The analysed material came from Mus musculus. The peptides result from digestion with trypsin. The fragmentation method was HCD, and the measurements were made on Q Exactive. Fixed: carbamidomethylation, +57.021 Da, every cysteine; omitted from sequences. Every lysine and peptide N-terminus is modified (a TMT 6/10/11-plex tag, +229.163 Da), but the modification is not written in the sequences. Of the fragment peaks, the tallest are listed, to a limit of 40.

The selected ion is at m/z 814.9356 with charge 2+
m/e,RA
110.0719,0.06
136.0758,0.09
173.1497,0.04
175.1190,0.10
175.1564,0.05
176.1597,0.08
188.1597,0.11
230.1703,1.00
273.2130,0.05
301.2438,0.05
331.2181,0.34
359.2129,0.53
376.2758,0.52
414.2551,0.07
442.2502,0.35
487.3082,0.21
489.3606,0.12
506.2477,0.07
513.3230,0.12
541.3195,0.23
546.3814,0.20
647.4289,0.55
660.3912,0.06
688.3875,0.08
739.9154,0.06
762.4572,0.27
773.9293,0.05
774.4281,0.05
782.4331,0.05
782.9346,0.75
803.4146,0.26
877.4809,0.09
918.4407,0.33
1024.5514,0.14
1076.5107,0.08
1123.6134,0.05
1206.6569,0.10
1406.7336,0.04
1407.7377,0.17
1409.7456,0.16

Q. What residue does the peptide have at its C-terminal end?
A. Lysine, symbol K.

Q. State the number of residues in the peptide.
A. 10 residues long.

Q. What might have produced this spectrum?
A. EM[+15.9949]VFDDTGLK
ID confidence: near certain

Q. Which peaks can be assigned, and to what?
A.
cleaved tag: 230.1703
a1: 331.2181
b1: 359.2129
y1: 376.2758
b2-CH4SO: 442.2502
y2: 489.3606
b2: 506.2477
b3-CH4SO: 541.3195
y3: 546.3814
y4: 647.4289
b4-CH4SO: 688.3875
y5: 762.4572
prec-CH4SO++: 782.9346
b5-CH4SO: 803.4146
y6: 877.4809
b6-CH4SO: 918.4407
y7: 1024.5514
b8-CH4SO: 1076.5107
y8: 1123.6134
y9-CH4SO: 1206.6569

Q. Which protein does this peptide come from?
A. Tyrosine-protein phosphatase non-receptor type 1 (Ptpn1, P35821), residues 132 to 141.